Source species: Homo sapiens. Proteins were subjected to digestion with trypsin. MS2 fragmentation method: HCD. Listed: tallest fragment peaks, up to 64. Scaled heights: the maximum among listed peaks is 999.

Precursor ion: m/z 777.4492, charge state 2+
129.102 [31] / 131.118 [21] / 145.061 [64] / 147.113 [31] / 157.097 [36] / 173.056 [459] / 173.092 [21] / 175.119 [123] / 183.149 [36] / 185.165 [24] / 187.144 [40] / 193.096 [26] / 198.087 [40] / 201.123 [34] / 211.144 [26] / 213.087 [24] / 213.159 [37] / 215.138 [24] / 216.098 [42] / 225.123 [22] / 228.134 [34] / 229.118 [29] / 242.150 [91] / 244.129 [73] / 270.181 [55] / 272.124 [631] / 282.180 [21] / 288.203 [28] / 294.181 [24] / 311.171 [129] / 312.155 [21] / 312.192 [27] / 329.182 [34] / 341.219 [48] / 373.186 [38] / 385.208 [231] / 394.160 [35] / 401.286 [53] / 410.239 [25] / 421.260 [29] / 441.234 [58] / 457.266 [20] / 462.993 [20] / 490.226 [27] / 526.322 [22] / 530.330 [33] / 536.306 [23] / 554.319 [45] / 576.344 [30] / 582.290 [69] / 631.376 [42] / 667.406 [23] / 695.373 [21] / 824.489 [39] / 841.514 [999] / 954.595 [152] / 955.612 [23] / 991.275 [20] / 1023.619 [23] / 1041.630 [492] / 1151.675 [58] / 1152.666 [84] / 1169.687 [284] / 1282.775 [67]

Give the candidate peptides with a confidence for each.
  (+43.01)-EVLQSLPLTEIIR: high

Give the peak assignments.
145.061 [a1+], 173.056 [b1+], 175.119 [y1+], 183.149 [internal LP-CO], 185.165 [internal VL-CO], 187.144 [internal LT-CO], 198.087 [internal QS-H2O], 201.123 [internal SL], 211.144 [internal LP], 213.159 [internal VL], 215.138 [internal LT], 216.098 [internal QS], 242.150 [internal LQ], 244.129 [a2+], 272.124 [b2+], 288.203 [y2+], 294.181 [internal PLT-H2O], 311.171 [internal LQS-H2O], 312.192 [internal PLT], 329.182 [internal LQS], 341.219 [internal VLQ], 385.208 [b3+], 401.286 [y3+], 421.260 [y7++], 441.234 [internal PLTE], 457.266 [internal LTEI], 530.330 [y4+], 554.319 [internal PLTEI], 576.344 [y10-H2O++], 582.290 [b5-H2O+], 631.376 [y5+], 667.406 [internal PLTEII], 695.373 [b6-H2O+], 824.489 [y7-NH3+], 841.514 [y7+], 954.595 [y8+], 1023.619 [y9-H2O+], 1041.630 [y9+], 1151.675 [y10-H2O+], 1152.666 [y10-NH3+], 1169.687 [y10+], 1282.775 [y11+]

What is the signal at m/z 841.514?
The peak at m/z 841.514 belongs to y7+, i.e. the last 7 residues (PLTEIIR), charge 1+.

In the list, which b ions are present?
b1, b2 and b3.

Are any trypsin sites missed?
Missed sites: 0.